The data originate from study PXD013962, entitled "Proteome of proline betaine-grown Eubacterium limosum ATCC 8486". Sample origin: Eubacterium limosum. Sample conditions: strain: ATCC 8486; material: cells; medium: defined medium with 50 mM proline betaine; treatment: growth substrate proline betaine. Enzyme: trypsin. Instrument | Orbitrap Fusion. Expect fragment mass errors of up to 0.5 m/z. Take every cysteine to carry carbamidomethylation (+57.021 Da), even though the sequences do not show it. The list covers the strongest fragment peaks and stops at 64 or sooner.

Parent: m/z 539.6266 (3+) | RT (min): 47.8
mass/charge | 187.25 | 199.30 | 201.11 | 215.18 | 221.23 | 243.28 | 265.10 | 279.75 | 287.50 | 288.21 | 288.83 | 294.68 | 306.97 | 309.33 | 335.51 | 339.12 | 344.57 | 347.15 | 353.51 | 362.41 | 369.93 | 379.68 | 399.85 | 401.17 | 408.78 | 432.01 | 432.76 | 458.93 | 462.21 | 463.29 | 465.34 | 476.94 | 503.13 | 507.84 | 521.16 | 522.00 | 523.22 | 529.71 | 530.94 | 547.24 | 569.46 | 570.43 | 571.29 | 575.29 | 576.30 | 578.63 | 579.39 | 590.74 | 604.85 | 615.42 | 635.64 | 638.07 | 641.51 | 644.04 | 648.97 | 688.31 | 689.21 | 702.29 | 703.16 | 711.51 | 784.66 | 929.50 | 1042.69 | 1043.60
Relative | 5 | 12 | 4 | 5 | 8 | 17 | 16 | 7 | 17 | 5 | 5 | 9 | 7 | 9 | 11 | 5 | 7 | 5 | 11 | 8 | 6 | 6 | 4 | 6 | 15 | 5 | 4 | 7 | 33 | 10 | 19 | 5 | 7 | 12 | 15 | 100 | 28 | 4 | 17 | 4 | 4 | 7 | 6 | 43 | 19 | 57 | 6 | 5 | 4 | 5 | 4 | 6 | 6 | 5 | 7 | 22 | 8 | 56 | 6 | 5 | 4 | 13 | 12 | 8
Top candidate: DVFNVLLQILDDGR, 0.99
PTMs: none; Formula: C72H117N19O23; Mass error: +0.6 ppm; Explained intensity: 48%; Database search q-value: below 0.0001; Precursor neutral mass: 1615.858 Da
Assignments:
m/z 347.15: y3
m/z 462.21: y4
m/z 408.78: y7^2+
m/z 702.29: y12^2+
m/z 578.63: b10^2+
m/z 465.34: y8^2+ or b8^2+
m/z 522.00: y9^2+ or b9^2+
m/z 575.29: y5 or b5
m/z 688.31: y6 or b6
m/z 929.50: y8 or b8
m/z 1042.69: y9 or b9
m/z 463.29: y4 iso1